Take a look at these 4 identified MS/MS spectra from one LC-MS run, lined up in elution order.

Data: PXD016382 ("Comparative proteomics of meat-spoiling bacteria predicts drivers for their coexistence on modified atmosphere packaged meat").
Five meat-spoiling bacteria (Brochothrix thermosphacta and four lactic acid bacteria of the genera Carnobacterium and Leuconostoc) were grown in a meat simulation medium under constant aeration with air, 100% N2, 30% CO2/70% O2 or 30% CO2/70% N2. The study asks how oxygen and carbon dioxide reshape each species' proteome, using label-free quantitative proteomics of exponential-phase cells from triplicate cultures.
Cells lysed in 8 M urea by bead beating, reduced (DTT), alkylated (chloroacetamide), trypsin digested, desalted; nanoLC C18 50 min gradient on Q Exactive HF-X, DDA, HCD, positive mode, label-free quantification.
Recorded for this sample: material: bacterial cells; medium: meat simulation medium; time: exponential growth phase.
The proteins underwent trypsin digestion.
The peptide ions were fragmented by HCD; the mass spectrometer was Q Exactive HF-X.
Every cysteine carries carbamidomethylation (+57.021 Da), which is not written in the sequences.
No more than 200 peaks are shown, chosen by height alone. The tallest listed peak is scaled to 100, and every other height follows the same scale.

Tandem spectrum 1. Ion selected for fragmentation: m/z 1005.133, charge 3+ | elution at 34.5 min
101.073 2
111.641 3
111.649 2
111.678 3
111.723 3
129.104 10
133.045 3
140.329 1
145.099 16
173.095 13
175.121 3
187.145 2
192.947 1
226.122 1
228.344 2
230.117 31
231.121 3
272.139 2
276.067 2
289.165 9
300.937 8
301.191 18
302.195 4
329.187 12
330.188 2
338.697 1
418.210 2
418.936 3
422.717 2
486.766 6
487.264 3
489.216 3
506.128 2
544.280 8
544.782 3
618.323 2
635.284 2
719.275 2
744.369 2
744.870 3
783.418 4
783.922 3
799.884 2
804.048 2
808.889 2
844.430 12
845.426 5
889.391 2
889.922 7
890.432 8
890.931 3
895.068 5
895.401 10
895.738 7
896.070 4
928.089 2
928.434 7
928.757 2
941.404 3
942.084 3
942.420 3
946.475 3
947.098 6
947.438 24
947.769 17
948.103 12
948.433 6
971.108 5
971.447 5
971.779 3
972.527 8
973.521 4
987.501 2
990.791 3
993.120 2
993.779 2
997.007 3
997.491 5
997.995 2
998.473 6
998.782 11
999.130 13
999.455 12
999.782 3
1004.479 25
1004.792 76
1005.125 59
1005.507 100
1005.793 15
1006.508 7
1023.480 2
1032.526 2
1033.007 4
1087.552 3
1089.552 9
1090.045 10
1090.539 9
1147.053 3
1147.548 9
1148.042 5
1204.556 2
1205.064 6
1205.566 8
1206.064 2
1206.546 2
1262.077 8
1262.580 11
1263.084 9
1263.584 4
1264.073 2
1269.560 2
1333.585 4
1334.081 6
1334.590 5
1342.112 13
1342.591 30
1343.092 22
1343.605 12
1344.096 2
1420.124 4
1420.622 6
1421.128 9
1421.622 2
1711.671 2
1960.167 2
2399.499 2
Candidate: TAGVCDDDNATLYQREDDKPETVENR at M+2 99%
Cleavages seen: 19 of 25
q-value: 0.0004
Observed mass: 3012.377 Da (M+2 peak)
Residues the ladder does not order: T1-A2, Y13-Q14, R15-D17, P20-E21, T22-V23
Ion assignments: 101.073 [Q immonium], 133.045 [C(cam) immonium], 145.099 [a2], 173.095 [b2], 175.121 [y1], 230.117 [b3], 231.121 [b3 iso1], 272.139 [y2-NH3], 289.165 [y2], 301.191 [a4], 302.195 [a4 iso1], 329.187 [b4], 330.188 [b4 iso1], 418.210 [y3], 422.717 [y7++], 486.766 [y8++], 487.264 [y8++ iso1], 489.216 [b5], 506.128 [internal-CDDD], 544.280 [y9++], 544.782 [y9++ iso1], 618.323 [y5], 719.275 [b7], 744.369 [y12++], 744.870 [y12++ iso1], 799.884 [y13-NH3++], 844.430 [y7], 845.426 [y7 iso1], 889.922 [y14++], 928.089 [y23+++], 946.475 [y15++], 947.098 [y24+++], 947.438 [y24+++ iso1], 947.769 [y24+++ iso2], 948.103 [y24+++ iso3], 972.527 [y8], 997.007 [y16++], 998.782 [prec-NH3+++], 1032.526 [y17++], 1087.552 [y9], 1089.552 [y18++], 1090.045 [y18++ iso1], 1090.539 [y18++ iso2], 1147.053 [y19++], 1147.548 [y19++ iso1], 1148.042 [y19++ iso2], 1204.556 [y20++], 1205.064 [y20++ iso1], 1205.566 [y20++ iso2], 1206.064 [y20++ iso3], 1262.077 [y21++], 1262.580 [y21++ iso1], 1263.084 [y21++ iso2], 1263.584 [y21++ iso3], 1333.585 [y22-NH3++], 1334.081 [y22-NH3++ iso1], 1334.590 [y22-NH3++ iso2], 1342.112 [y22++]

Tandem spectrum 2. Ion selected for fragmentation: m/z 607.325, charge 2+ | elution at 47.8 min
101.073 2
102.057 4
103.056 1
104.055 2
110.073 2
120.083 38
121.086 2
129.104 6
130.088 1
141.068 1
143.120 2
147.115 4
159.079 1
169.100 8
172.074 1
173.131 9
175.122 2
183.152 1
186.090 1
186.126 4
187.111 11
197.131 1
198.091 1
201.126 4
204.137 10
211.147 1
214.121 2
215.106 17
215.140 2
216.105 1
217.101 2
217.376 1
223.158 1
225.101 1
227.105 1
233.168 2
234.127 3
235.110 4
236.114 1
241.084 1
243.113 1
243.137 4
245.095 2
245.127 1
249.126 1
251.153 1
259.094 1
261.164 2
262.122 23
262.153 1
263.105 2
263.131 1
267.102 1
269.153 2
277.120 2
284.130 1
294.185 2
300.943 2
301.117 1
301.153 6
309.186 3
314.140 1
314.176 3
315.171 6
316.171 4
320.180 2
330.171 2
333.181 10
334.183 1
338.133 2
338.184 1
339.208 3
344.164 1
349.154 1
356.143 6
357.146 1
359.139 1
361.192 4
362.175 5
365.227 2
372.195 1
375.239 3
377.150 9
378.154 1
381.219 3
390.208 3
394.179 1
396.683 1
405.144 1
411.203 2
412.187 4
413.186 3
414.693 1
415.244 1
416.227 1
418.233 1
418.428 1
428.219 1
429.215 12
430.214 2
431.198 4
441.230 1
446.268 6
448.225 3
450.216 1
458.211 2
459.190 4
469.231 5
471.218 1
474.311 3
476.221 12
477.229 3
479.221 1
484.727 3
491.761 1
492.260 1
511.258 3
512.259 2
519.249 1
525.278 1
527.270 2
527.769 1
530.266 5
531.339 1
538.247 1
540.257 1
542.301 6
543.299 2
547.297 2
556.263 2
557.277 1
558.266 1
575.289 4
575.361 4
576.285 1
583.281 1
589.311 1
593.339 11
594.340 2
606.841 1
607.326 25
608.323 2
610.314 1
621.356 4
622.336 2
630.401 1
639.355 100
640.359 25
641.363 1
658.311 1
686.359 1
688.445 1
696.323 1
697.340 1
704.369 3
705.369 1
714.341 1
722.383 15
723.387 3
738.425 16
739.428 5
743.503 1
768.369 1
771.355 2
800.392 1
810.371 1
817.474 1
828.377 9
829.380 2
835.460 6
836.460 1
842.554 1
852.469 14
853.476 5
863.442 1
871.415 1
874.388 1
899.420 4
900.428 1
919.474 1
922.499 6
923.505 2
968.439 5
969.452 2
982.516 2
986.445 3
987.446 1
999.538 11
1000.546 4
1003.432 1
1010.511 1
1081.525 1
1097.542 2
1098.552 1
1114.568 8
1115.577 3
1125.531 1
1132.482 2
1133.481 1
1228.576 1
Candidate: VDFNVPLQD[-18.0106]GK 90%
Cleavages seen: 10 of 10
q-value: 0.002
Observed mass: 1212.635 Da
Residues the ladder does not order: none
Ion assignments: 101.073 [Q immonium], 120.083 [F immonium], 121.086 [F immonium iso1], 129.104 [y1-H2O], 130.088 [y1-NH3], 147.115 [y1], 183.152 [internal-PL-CO], 186.126 [y2-H2O], 187.111 [a2], 197.131 [internal-VP], 204.137 [y2], 211.147 [internal-PL], 214.121 [internal-NV], 215.106 [b2], 234.127 [internal-FN-CO], 235.110 [internal-DF-CO], 236.114 [internal-DF-CO iso1], 262.122 [internal-FN], 263.105 [internal-DF], 284.130 [y3-NH3], 301.153 [y3], 320.180 [y6++], 339.208 [internal-PLQ], 344.164 [b3-H2O], 361.192 [internal-FNV], 362.175 [b3], 377.150 [internal-DFN], 378.154 [internal-DFN iso1], 411.203 [y4-H2O], 412.187 [y4-NH3], 429.215 [y4], 430.214 [y4 iso1], 448.225 [a4], 458.211 [b4-H2O], 459.190 [b4-NH3], 476.221 [b4], 491.761 [y9-NH3++], 492.260 [y9-NH3++ iso1], 525.278 [y5-NH3], 542.301 [y5], 547.297 [a5], 557.277 [b5-H2O], 558.266 [b5-NH3], 575.289 [b5], 607.326 [prec++], 639.355 [y6], 640.359 [y6 iso1], 641.363 [y6 iso2], 738.425 [y7], 739.428 [y7 iso1], 852.469 [y8], 853.476 [y8 iso1], 982.516 [y9-NH3], 999.538 [y9], 1000.546 [y9 iso1], 1010.511 [b9], 1097.542 [y10-NH3], 1098.552 [y10-NH3 iso1], 1114.568 [y10], 1115.577 [y10 iso1]

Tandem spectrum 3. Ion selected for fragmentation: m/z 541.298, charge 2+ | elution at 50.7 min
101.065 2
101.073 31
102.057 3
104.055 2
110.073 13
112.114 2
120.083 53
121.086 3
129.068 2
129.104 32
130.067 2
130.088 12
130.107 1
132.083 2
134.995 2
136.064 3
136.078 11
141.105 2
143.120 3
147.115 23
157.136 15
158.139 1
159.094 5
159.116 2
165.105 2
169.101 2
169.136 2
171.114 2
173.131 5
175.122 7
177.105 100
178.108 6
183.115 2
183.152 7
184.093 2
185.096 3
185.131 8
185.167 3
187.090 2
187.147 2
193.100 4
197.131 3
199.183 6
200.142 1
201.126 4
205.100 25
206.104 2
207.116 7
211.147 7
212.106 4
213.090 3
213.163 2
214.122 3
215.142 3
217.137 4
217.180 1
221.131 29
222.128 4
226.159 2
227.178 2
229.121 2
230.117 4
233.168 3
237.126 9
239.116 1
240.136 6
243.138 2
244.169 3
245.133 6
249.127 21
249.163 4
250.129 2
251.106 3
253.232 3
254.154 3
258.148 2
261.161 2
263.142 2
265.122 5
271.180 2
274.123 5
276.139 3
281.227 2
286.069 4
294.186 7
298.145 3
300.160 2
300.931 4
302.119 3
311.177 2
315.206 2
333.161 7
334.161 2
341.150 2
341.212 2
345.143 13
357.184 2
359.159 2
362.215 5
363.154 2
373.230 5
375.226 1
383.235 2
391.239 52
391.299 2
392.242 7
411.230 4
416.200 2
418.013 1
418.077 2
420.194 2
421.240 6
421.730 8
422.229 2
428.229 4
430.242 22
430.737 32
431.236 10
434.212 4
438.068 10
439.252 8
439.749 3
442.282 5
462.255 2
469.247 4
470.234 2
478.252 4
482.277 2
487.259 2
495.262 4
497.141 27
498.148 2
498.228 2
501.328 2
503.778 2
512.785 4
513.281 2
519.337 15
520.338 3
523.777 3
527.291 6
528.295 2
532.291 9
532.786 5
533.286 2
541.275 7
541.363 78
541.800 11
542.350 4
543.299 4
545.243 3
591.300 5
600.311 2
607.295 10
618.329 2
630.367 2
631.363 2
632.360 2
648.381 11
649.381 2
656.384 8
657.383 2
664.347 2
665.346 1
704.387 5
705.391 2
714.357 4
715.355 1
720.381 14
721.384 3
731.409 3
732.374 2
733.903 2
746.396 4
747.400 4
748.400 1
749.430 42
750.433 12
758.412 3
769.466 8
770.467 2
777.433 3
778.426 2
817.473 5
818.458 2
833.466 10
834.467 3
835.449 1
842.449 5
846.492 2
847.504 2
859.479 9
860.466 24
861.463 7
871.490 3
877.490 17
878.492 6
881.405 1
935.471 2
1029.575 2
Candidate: GFQTEKPFK 99%
Cleavages seen: 8 of 8
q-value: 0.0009
Observed mass: 1080.581 Da
Specificity: one end was not made by the enzyme
Residues the ladder does not order: none
Ion assignments: 101.073 [Q immonium], 102.057 [E immonium], 120.083 [F immonium], 121.086 [F immonium iso1], 129.104 [y1-H2O], 130.088 [y1-NH3], 130.107 [y1-H2O iso1], 147.115 [y1], 177.105 [a2], 178.108 [a2 iso1], 187.090 [b2-H2O], 205.100 [b2], 206.104 [b2 iso1], 212.106 [internal-QT-H2O], 217.137 [internal-PF-CO], 226.159 [internal-KP], 230.117 [internal-QT], 240.136 [internal-EK-H2O], 245.133 [internal-PF], 258.148 [internal-EK], 276.139 [internal-FQ], 294.186 [y2], 333.161 [b3], 334.161 [b3 iso1], 341.150 [internal-QTE-H2O], 359.159 [internal-QTE], 373.230 [y3-H2O], 391.239 [y3], 392.242 [y3 iso1], 416.200 [b4-H2O], 430.242 [y7-H2O++], 430.737 [y7-NH3++], 431.236 [y7-NH3++ iso1], 434.212 [b4], 439.252 [y7++], 487.259 [internal-QTEK], 501.328 [y4-H2O], 503.778 [y8-H2O++], 512.785 [y8++], 513.281 [y8++ iso1], 519.337 [y4], 520.338 [y4 iso1], 532.291 [prec-H2O++], 532.786 [prec-NH3++], 533.286 [prec-NH3++ iso1], 545.243 [b5-H2O], 630.367 [y5-H2O], 648.381 [y5], 649.381 [y5 iso1], 749.430 [y6], 750.433 [y6 iso1], 859.479 [y7-H2O], 860.466 [y7-NH3], 861.463 [y7-NH3 iso1], 877.490 [y7], 878.492 [y7 iso1], 935.471 [b8]

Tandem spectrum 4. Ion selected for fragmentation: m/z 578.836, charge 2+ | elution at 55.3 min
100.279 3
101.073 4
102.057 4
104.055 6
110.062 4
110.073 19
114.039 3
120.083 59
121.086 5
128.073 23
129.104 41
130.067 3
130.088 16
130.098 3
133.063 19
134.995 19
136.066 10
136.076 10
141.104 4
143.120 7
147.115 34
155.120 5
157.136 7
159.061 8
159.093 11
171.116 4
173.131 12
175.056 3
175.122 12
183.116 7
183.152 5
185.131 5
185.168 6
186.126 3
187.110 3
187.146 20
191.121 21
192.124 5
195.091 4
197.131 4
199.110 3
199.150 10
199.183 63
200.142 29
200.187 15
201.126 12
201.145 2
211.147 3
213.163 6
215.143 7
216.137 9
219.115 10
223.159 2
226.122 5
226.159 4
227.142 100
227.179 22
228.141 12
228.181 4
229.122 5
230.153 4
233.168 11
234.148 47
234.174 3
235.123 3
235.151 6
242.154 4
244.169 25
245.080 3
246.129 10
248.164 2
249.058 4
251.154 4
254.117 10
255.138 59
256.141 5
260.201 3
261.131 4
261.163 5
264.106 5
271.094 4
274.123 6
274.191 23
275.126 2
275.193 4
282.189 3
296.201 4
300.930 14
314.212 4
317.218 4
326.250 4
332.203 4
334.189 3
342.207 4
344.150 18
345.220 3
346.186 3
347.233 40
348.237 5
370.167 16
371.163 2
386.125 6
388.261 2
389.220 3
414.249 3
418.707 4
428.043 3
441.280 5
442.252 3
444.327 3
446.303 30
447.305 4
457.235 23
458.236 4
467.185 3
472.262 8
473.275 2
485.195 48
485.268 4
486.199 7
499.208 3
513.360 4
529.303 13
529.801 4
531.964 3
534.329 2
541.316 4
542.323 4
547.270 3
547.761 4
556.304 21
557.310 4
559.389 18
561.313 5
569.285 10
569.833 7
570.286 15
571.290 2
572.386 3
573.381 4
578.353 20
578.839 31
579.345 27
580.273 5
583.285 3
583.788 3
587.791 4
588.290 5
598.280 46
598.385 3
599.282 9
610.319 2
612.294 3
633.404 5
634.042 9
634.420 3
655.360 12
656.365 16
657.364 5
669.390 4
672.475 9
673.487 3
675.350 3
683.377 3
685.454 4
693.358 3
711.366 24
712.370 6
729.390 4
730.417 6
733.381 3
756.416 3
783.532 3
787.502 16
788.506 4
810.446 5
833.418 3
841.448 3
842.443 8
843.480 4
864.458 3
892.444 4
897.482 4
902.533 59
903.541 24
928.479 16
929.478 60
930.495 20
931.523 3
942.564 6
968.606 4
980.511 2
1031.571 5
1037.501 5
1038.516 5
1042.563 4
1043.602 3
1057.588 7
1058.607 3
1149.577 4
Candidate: [+26.0157]-VEDDLIVLSK 85%
Cleavages seen: 9 of 9
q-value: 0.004
Observed mass: 1155.657 Da
Residues the ladder does not order: none
Ion assignments: 102.057 [E immonium], 129.104 [y1-H2O], 130.088 [y1-NH3], 147.115 [y1], 216.137 [y2-H2O], 227.142 [a2], 234.148 [y2], 235.151 [y2 iso1], 255.138 [b2], 256.141 [b2 iso1], 326.250 [internal-LIV], 342.207 [internal-DLI], 344.150 [internal-DDL], 347.233 [y3], 348.237 [y3 iso1], 370.167 [b3], 441.280 [internal-DLIV], 446.303 [y4], 447.305 [y4 iso1], 457.235 [internal-DDLI], 458.236 [internal-DDLI iso1], 467.185 [b4-H2O], 485.195 [b4], 486.199 [b4 iso1], 559.389 [y5], 569.833 [prec-H2O++], 570.286 [a5], 571.290 [a5 iso1], 598.280 [b5], 599.282 [b5 iso1], 672.475 [y6], 693.358 [b6-H2O], 711.366 [b6], 712.370 [b6 iso1], 787.502 [y7], 788.506 [y7 iso1], 902.533 [y8], 903.541 [y8 iso1], 1031.571 [y9]